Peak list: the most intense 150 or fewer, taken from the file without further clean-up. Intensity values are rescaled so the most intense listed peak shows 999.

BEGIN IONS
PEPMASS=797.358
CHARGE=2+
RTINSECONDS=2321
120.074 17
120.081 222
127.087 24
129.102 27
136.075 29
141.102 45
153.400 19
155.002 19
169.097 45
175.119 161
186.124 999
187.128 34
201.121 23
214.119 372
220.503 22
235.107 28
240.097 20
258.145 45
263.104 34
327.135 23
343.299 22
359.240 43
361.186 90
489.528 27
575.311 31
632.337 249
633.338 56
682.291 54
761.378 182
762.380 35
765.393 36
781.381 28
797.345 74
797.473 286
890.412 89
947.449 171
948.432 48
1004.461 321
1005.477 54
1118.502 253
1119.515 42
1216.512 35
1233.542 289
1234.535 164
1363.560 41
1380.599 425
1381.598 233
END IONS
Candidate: NVFDNGGEEGSEALR [0.99]
PTMs: none; Elemental formula: C65H100N20O27; Theoretical neutral mass: 1592.7067 Da; Share of listed intensity explained: 83%; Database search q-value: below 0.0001; Neutral mass: 1592.701 Da; Order taken from the database: N1-V2, S11-E12, A13-L14
Marked peaks:
mz,ion
120.081,imm F
175.119,y1
186.124,a2
187.128,a2 M+1
214.119,b2
235.107,int(FD-28)
263.104,int(FD)
359.240,y3
361.186,b3
575.311,y5
632.337,y6
633.338,y6 M+1
682.291,y13-17(2+)
761.378,y7
762.380,y7 M+1
890.412,y8
947.449,y9
1004.461,y10
1118.502,y11
1216.512,y12-17
1233.542,y12
1234.535,y12 M+1
1363.560,y13-17
1380.599,y13
1381.598,y13 M+1

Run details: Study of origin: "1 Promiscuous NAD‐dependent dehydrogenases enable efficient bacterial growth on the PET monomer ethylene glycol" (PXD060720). Taxon: Paracoccus denitrificans SD1. The sample: material: cells. The proteins underwent trypsin digestion. The peptide ions were fragmented by HCD; the mass spectrometer was Orbitrap Exploris 480.